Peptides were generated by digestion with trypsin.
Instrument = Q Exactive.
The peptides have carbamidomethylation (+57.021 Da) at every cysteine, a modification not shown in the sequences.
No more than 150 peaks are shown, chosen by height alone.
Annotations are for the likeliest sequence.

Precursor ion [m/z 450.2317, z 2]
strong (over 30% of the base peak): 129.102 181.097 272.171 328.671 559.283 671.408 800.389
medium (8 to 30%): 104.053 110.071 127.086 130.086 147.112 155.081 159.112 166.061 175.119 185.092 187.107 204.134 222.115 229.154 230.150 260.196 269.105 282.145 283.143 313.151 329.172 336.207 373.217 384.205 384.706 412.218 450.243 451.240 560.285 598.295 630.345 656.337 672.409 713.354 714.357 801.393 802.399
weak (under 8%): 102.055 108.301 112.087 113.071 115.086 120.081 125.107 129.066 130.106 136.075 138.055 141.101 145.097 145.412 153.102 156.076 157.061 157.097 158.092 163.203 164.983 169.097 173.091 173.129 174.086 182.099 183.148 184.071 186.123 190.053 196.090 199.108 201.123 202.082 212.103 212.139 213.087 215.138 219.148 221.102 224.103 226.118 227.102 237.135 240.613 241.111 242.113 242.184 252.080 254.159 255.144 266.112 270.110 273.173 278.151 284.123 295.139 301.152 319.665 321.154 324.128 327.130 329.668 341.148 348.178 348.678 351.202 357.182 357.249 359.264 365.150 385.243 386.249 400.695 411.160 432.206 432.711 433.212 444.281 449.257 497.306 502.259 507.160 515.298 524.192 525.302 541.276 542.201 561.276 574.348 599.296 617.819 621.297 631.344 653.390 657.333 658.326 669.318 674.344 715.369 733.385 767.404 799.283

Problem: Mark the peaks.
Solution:
  175.12 y1 +R
  272.17 y2 +P
  373.22 y3 +T
  502.26 y4 +E
  559.28 y5 +G
  656.34 y6 +P
  328.67 y6++
  713.35 y7 +G
  357.18 y7++
  800.39 y8 +S
  400.70 y8++
  187.11 b2 +VS
  158.09 y1-NH3
  254.16 y2-H2O
  255.14 y2-NH3
  541.28 y5-H2O
  319.67 y6-H2O++
  348.18 y7-H2O++
  169.10 b2-H2O
  226.12 b3-H2O
  159.11 a2
  212.10 GPG internal
  224.10 SGP-H2O internal
  242.11 SGP internal
  266.11 PGE-H2O internal
  284.12 PGE internal
  102.06 E immonium
  112.09 R-NH3 immonium
  273.17 y2 iso1
  329.17 y6++ iso1
  560.29 y5 iso1
  714.36 y7 iso1
  801.39 y8 iso1
  802.40 y8 iso2

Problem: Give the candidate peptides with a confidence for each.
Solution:
1. VSGPGETPR (very high)

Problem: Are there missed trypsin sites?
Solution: No missed cleavages.